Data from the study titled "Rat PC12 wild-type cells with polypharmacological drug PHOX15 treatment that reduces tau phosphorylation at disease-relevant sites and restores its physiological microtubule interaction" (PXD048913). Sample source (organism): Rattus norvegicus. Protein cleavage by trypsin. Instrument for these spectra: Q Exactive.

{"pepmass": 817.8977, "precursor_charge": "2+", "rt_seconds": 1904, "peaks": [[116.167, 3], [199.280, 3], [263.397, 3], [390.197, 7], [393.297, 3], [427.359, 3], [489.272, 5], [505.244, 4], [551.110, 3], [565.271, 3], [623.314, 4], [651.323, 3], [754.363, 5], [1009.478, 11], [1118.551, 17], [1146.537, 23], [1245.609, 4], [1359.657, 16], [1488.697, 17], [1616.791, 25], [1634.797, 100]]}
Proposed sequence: RGAAASHTQEHVNEK - fairly high, 90%
Calculated monoisotopic mass: 1633.7921 Da; Bonds covered: 6 of 14; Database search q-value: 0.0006; From protein: Calpastatin (Cast, P27321)
Peak labels: {"y3": 390.197, "y4": 489.272, "b10++": 505.244, "b11-NH3++": 565.271, "b12++": 623.314, "b7": 651.323, "b10": 1009.478, "a11": 1118.551, "b11": 1146.537, "b12": 1245.609, "b13": 1359.657, "b14": 1488.697, "precursor": 1634.797}